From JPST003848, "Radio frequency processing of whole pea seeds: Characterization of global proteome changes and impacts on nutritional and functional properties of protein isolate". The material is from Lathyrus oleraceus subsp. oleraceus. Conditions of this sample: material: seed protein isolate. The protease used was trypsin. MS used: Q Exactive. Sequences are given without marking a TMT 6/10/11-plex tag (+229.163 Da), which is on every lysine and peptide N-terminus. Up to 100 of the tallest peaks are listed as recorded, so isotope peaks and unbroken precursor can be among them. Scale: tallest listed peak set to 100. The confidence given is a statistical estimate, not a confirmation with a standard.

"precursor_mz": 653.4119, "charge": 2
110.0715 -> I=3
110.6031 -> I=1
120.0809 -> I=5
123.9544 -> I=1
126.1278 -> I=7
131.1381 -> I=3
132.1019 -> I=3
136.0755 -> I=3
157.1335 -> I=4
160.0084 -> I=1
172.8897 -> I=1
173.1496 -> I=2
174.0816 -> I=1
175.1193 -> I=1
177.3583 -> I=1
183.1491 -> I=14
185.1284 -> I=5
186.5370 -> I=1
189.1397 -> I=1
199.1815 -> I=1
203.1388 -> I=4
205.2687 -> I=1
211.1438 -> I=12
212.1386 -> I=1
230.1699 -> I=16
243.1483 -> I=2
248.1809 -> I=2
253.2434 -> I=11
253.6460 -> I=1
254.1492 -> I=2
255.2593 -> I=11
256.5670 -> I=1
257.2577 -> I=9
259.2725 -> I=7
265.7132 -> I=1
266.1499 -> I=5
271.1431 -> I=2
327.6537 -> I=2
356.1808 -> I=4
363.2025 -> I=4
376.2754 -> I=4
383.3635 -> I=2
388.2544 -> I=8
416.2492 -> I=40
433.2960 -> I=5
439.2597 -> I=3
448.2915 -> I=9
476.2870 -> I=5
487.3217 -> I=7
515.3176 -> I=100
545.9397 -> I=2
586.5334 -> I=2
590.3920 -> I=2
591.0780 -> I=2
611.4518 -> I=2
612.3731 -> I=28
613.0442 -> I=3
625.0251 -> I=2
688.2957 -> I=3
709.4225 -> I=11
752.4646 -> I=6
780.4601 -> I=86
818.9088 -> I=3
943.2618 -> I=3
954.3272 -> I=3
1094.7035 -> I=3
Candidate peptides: {"WVPPAPIIAL": "99%"}
Modified residues: only the fixed ones
Chemical formula: C63[13C]4H105N12[15N]O13
Mass error: +2.5 ppm
Bonds covered: 7 of 9
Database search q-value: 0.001
Assignments: 515.32 b2, 780.46 b5, 416.25 b1, 612.37 b3, 230.17 whole tag, 183.15 int PI-28, 211.14 int PI, 709.42 b4, 388.25 a1, 126.13 tag reporter, 487.32 a2, 752.46 a5, 476.29 int PPAPI, 266.15 int PPA, 185.13 y2-18, 363.20 int PPAP, 203.14 y2, 131.14 tag reporter, 132.10 y1